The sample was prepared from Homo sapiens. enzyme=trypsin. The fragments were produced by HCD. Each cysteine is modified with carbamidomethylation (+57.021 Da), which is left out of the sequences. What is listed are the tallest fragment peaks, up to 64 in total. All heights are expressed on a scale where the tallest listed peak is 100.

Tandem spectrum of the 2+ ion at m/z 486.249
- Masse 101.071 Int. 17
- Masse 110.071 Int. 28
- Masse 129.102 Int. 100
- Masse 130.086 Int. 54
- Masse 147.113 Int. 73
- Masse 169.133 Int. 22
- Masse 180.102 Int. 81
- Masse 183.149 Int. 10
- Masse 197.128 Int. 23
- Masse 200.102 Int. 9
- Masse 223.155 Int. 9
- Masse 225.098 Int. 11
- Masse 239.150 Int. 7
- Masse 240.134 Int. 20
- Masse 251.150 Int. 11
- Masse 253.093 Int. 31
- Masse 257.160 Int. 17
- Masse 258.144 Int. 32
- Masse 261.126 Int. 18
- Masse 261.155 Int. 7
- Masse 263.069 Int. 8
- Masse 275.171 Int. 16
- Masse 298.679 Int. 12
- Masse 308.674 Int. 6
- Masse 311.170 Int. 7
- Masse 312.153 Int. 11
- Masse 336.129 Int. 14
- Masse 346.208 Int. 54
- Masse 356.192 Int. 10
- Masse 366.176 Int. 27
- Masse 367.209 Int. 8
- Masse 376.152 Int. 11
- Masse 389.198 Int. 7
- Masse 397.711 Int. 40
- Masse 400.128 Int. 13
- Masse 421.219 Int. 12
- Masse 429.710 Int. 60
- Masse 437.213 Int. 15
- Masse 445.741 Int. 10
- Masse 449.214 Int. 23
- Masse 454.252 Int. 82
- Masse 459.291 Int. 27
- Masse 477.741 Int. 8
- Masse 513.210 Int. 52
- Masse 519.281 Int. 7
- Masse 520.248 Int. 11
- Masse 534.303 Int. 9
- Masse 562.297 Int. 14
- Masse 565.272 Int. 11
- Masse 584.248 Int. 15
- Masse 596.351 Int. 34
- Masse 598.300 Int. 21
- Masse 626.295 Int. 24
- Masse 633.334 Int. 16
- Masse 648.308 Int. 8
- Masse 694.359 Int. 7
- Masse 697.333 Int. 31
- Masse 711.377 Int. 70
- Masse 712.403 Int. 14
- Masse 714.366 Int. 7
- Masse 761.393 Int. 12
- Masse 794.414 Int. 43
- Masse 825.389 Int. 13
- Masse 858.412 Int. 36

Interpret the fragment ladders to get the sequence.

Precursor record: m/z 486.249 | charge 2+ | neutral mass 970.483 Da.

Stepping through the y ions from the C-terminus, beginning from water plus a proton (19.018):
y1 147.113: +128.095 = K
y2 275.171: +128.058 = Q
y3 346.208: +71.037 = A
y4 459.291: +113.083 = L/I
y5 596.351: +137.060 = H
y6 711.377: +115.026 = D
y7 858.412: +147.035 = M(+15.99)
Gap from the last y ion to MH+: 113.08 = L/I

Take a proton (1.007) as the start and read the b series from the N-terminus:
b2 261.126: +260.119 = a gap, perhaps L/I + M(+15.99), or P + Y
b3 376.152: +115.026 = D
b4 513.210: +137.058 = H
b5 626.295: +113.085 = L/I
b6 697.333: +71.038 = A
b7 825.389: +128.056 = Q
Interval from the last b ion to the full peptide (MH+ less H2O): 128.09 = K

With a calculated mass of 970.491 Da, IM(ox)DHIAQK is the matched peptide. Telling L from I takes more than these masses.

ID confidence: high
Ion assignments: 101.07 [immonium Q]; 110.07 [immonium H]; 129.10 [y1-18]; 130.09 [y1-17]; 147.11 [y1]; 197.13 [b2-64]; 200.10 [int AQ]; 223.16 [int HI-28]; 225.10 [int DH-28]; 251.15 [int HI]; 253.09 [int DH]; 257.16 [y2-18]; 258.14 [y2-17]; 261.13 [b2]; 263.07 [int M(ox)D]; 275.17 [y2]; 298.68 [y5(2+)]; 312.15 [b3-64]; 346.21 [y3]; 356.19 [y6(2+)]; 366.18 [int DHI]; 376.15 [b3]; 397.71 [y7-64(2+)]; 400.13 [int M(ox)DH]; 429.71 [y7(2+)]; 437.21 [int DHIA]; 449.21 [b4-64]; 454.25 [precursor-64(2+)]; 459.29 [y4]; 477.74 [precursor-17(2+)]; 513.21 [b4]; 562.30 [b5-64]; 596.35 [y5]; 598.30 [a5]; 626.30 [b5]; 633.33 [b6-64]; 697.33 [b6]; 711.38 [y6]; 761.39 [b7-64]; 794.41 [y7-64]; 825.39 [b7]; 858.41 [y7]